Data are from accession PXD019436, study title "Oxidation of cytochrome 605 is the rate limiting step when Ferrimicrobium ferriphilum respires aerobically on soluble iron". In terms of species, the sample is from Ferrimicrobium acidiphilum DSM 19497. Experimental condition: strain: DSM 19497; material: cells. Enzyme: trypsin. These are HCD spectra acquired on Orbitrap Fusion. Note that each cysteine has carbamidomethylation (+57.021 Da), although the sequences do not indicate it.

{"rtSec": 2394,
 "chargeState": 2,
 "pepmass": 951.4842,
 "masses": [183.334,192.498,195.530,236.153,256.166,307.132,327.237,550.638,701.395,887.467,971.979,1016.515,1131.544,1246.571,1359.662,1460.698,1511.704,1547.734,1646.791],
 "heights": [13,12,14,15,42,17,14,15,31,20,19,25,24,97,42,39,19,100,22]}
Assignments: {"701.395": "y6+", "887.467": "y7+", "1016.515": "y8+", "1131.544": "y9+", "1246.571": "y10+", "1359.662": "y11+", "1460.698": "y12+", "1547.734": "y13+", "1646.791": "y14+", "256.166": "b3+"}
Assignment: AAIVSTIDDEWGNELIR - 0.99
Modified residues: none
Formula: C83H132N22O29
Error: +0.4 ppm
Matched intensity: 76%
Backbone bonds with an ion: 9 of 16
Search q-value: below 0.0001
Protein: Kynureninase (kynU, A0A0D8FX77)
Organism: Ferrimicrobium acidiphilum
Measured neutral mass: 1900.954 Da
Order not shown by the fragments: A1-I3, G12-R17